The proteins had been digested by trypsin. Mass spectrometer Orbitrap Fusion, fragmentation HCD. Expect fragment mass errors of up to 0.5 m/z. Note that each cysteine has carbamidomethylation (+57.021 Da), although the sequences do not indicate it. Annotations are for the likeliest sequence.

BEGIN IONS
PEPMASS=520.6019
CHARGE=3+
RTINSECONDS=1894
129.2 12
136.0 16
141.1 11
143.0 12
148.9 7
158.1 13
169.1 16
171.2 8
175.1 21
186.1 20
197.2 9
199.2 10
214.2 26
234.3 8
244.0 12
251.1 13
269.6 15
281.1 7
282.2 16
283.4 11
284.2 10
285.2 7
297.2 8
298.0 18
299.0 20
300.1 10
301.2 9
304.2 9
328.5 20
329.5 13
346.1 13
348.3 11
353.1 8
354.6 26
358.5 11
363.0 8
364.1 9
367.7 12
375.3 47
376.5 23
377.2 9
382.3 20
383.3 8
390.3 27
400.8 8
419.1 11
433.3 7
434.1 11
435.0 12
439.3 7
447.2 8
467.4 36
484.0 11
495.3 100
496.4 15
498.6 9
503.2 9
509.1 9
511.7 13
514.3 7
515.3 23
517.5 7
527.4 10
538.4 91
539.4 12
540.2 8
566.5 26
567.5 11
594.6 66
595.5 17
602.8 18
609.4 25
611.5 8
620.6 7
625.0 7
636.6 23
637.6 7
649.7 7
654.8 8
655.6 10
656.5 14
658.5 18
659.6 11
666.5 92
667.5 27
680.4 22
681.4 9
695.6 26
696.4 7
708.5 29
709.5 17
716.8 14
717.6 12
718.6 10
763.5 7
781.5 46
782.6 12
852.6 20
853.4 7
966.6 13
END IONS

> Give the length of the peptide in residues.
Residue count: 14.

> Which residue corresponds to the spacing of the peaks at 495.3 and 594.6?
A difference of 99.3 is observed; it matches valine (V), residue mass 99.1.

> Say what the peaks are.
175.1 y1, 966.6 y9, 484.0 y9++, 716.8 y13++, 495.3 b4, 594.6 b5, 298.0 b5++, 708.5 b7, 467.4 a4, 566.5 y4 or a5, 496.4 b4 isotope, 595.5 b5 isotope, 709.5 b7 isotope

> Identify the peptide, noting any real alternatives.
{"KRLPVGGGNDEFDR": "very strong, 99%"}

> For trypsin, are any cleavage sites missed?
2 left uncut: after K1 and R2.